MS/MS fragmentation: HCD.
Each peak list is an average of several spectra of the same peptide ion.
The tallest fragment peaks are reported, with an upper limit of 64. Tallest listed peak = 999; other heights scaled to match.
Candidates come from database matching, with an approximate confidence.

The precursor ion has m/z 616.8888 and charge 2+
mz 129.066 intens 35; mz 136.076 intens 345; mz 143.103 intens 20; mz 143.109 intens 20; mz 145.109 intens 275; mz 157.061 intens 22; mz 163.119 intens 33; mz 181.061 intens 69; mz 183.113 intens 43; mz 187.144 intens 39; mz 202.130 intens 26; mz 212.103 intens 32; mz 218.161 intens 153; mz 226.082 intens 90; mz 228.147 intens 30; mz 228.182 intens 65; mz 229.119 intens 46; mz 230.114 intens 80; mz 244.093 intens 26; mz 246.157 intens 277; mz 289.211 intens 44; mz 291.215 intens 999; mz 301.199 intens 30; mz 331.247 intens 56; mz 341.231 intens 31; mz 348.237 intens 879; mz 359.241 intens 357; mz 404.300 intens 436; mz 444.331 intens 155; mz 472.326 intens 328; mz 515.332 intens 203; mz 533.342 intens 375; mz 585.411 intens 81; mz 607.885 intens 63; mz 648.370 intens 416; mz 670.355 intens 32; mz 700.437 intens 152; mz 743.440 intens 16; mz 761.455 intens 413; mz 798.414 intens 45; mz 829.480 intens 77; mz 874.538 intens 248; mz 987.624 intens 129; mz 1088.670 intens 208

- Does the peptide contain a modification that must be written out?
  Yes: an iTRAQ 4-plex tag on the N-terminus and an iTRAQ 4-plex tag on K8.

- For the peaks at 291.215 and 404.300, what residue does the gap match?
  Gap of 113.085 observed, consistent with residue mass 113.084 for leucine or isoleucine (L/I).

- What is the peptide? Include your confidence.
  [+144.1021]-TIIIDEIK[+144.1021]
Match confidence: 99%
Could also be: none in contention

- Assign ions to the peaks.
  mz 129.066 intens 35 ?; mz 136.076 intens 345 ?; mz 143.103 intens 20 ?; mz 143.109 intens 20 ?; mz 145.109 intens 275 whole tag; mz 157.061 intens 22 ?; mz 163.119 intens 33 ?; mz 181.061 intens 69 ?; mz 183.113 intens 43 ?; mz 187.144 intens 39 ?; mz 202.130 intens 26 ?; mz 212.103 intens 32 ?; mz 218.161 intens 153 a_1; mz 226.082 intens 90 ?; mz 228.147 intens 30 ?; mz 228.182 intens 65 ?; mz 229.119 intens 46 internal-ID; mz 230.114 intens 80 ?; mz 244.093 intens 26 ?; mz 246.157 intens 277 b_1; mz 289.211 intens 44 ?; mz 291.215 intens 999 y_1; mz 301.199 intens 30 ?; mz 331.247 intens 56 a_2; mz 341.231 intens 31 b_2-H2O; mz 348.237 intens 879 ?; mz 359.241 intens 357 b_2; mz 404.300 intens 436 y_2; mz 444.331 intens 155 a_3; mz 472.326 intens 328 b_3; mz 515.332 intens 203 y_3-H2O; mz 533.342 intens 375 y_3; mz 585.411 intens 81 b_4; mz 607.885 intens 63 parent-H2O++; mz 648.370 intens 416 y_4; mz 670.355 intens 32 ?; mz 700.437 intens 152 b_5; mz 743.440 intens 16 y_5-H2O; mz 761.455 intens 413 y_5; mz 798.414 intens 45 ?; mz 829.480 intens 77 b_6; mz 874.538 intens 248 y_6; mz 987.624 intens 129 y_7; mz 1088.670 intens 208 ?